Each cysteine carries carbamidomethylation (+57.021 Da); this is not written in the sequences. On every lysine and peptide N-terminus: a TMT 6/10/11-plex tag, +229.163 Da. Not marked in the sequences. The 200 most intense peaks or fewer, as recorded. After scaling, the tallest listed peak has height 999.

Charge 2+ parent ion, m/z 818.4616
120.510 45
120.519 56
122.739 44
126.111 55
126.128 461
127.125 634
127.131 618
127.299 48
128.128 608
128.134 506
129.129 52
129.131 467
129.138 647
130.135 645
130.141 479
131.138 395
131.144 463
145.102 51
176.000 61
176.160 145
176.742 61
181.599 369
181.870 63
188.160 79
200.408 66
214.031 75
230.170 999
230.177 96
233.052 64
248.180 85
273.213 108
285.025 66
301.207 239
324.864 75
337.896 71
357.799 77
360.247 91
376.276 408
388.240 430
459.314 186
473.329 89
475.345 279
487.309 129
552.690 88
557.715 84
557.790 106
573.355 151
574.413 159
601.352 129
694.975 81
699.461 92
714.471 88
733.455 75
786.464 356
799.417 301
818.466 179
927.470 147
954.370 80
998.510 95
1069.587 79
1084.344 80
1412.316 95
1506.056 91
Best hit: ASVNM[Oxidation]DQAVVK, probability 0.99
Elemental formula: C64[13C]8H124N16[15N]2O22S
Monoisotopic mass: 1634.9067 Da
Mass error: +1.2 ppm
Matched intensity: 78%
Bonds covered: 7 of 10
Organism: Rattus norvegicus
Neutral mass: 1634.909 Da
Order not shown by the fragments: M5-A8
Peak annotations: 126.128 -> reporter | 127.125 -> reporter | 127.131 -> reporter | 128.128 -> reporter | 128.134 -> reporter | 129.129 -> reporter | 129.131 -> reporter | 129.138 -> reporter | 130.135 -> reporter | 130.141 -> reporter | 131.138 -> reporter | 131.144 -> reporter | 230.170 -> tag ion | 273.213 -> a1 | 301.207 -> b1 | 360.247 -> a2 | 376.276 -> y1 | 388.240 -> b2 | 459.314 -> a3 | 475.345 -> y2 | 487.309 -> b3 | 573.355 -> a4 | 574.413 -> y3 | 601.352 -> b4 | 786.464 -> precursor-CH4SO 2+ | 799.417 -> b6-CH4SO | 818.466 -> precursor 2+ | 927.470 -> b7-CH4SO | 998.510 -> b8-CH4SO

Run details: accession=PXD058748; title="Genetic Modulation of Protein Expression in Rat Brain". Organism(s): Rattus norvegicus. Sample conditions: material: whole brain. Proteolytic enzyme: trypsin. Instrument: Orbitrap Fusion, HCD.